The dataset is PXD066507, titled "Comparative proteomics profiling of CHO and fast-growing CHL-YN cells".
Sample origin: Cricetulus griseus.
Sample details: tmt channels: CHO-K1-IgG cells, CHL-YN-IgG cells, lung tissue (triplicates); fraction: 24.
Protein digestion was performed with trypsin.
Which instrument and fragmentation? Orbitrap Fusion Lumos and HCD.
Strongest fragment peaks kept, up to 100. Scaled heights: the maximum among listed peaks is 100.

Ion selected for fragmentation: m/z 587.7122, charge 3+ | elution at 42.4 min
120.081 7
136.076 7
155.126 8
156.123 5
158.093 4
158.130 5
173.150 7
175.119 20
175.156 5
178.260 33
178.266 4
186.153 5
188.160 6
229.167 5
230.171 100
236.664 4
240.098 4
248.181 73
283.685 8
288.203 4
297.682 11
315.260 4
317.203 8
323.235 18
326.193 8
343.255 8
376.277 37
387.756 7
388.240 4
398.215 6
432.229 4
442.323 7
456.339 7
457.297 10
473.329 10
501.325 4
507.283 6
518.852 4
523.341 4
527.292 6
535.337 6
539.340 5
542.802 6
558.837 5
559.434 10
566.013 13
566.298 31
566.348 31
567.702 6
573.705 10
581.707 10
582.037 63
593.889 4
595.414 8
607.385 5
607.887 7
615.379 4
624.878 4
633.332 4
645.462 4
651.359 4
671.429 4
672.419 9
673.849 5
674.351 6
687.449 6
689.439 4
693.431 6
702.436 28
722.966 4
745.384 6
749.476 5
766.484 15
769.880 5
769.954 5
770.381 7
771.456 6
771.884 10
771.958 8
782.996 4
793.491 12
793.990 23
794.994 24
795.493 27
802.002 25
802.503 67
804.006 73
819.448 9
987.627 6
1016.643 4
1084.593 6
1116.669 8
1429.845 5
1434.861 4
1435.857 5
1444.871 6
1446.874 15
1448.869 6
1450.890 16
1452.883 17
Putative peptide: [TMT6plex]-SALK[TMT6plex]EELRK[TMT6plex]
Confidence in the match: 0.99
Other contenders: none found
Mods: a TMT 6/10/11-plex tag on the N-terminus, a TMT 6/10/11-plex tag on K4 and a TMT 6/10/11-plex tag on K9 | Formula: C70[13C]12H144N17[15N]3O21 | Theoretical neutral mass: 1760.1129 Da | From protein: Glutathione S-transferase omega (Gsto1, A0A9J7FQF3)
Ions assigned: tag ion 230.171, precursor-NH3 3+ 582.037, y1 376.277, y3 2+ 323.235, a3 473.329, precursor-H2O 3+ 581.707, b1 317.203, b6 1116.669, y4 2+ 387.756, b5 987.627, b8 2+ 693.431, y7 2+ 687.449, b6 2+ 558.837, y8 2+ 722.966, b2 388.240, b7 2+ 615.379, y3 645.462, b3 501.325